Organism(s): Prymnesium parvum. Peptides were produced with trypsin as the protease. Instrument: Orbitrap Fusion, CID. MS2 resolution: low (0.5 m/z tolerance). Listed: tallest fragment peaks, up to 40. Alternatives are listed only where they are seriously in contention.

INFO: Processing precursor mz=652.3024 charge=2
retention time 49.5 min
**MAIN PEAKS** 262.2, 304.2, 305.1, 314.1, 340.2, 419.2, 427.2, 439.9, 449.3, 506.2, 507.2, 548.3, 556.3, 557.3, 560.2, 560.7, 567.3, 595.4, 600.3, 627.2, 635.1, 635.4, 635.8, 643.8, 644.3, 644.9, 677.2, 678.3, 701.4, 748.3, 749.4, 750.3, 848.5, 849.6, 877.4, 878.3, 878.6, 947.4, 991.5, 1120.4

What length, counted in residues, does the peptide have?
Residues: 11.

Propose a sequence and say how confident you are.
1. LAELEAEEDER (0.99)

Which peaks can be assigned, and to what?
304.2 y2; 314.1 b3; 419.2 y3; 427.2 b4; 548.3 y4; 556.3 b5; 560.2 y9++; 627.2 b6; 644.3 precursor-NH3++; 677.2 y5; 748.3 y6; 877.4 y7